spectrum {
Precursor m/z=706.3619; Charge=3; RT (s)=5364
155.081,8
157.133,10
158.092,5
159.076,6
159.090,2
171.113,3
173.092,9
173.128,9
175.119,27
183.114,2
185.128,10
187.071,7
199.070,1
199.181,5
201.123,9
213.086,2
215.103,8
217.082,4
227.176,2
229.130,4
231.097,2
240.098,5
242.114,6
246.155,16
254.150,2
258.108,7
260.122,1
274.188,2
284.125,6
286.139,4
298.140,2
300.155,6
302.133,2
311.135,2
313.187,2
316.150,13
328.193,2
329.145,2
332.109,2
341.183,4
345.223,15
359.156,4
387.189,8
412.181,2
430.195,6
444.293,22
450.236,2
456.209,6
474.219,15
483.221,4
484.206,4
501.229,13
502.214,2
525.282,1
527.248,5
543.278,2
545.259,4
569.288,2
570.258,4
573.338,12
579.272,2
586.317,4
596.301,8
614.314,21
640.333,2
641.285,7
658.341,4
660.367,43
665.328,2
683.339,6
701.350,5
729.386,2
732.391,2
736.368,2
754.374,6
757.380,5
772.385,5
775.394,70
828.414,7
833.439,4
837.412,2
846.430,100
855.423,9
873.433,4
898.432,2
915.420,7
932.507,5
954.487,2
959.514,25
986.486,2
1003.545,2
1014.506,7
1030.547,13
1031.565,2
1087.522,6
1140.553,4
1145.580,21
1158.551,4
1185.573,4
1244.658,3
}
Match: ATEQALSATVDALADSEVVAR
Certainty: very strong
Formula: C88H149N25O35
Calculated monoisotopic mass: 2116.0648 Da
Backbone bonds with an ion: 19 of 20
Observed mass: 2116.064 Da
Fragment ions:
846.430	y8
775.394	y7
660.367	y6
175.119	y1
959.514	y9
444.293	y4
614.314	b6
1145.580	y11
246.155	y2
345.223	y3
501.229	b5
1030.547	y10
316.150	int. TVD
573.338	y5
185.128	int. AL
157.133	int. AL-CO
173.128	int. LS-CO
855.423	b9-H2O
173.092	b2
201.123	int. LS
596.301	b6-H2O
155.081	b2-H2O
387.189	int. ATVD
215.103	int. VD
187.071	int. DA
828.414	y8-H2O
1014.506	y20-H2O²⁺
258.108	int. EQ
284.125	b3-H2O
754.374	b8-H2O
430.195	b4
159.076	int. SA
683.339	b7-H2O
300.155	int. DAL
1087.522	b11
242.114	int. SAT-H2O
240.098	int. EQ-H2O
772.385	b8
757.380	y7-H2O
158.092	y1-NH3
701.350	b7
359.156	int. TEQ
873.433	b9
483.221	b5-H2O
1140.553	b12-H2O
229.130	y2-NH3
1158.551	b12
286.139	int. VDA
586.317	a6
484.206	b5-NH3
217.082	int. SE
171.113	int. VA
1244.658	y12
311.135	int. EQA-H2O
231.097	int. TE
412.181	b4-H2O
313.187	int. QAL
954.487	b10-H2O
328.193	y3-NH3
183.114	int. LS-H2O
298.140	int. TVD-H2O
213.086	int. TE-H2O
332.109	int. DSE
302.133	b3
329.145	int. EQA
199.070	int. SE-H2O
260.122	int. SAT

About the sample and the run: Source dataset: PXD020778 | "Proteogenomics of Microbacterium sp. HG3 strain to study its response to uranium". Sample species: Microbacterium sp. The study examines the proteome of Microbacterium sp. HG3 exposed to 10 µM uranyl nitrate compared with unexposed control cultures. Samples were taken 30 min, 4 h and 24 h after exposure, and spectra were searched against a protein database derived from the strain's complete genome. The sample: strain: HG3. Proteins were subjected to digestion with trypsin. The instrument was Q Exactive HF.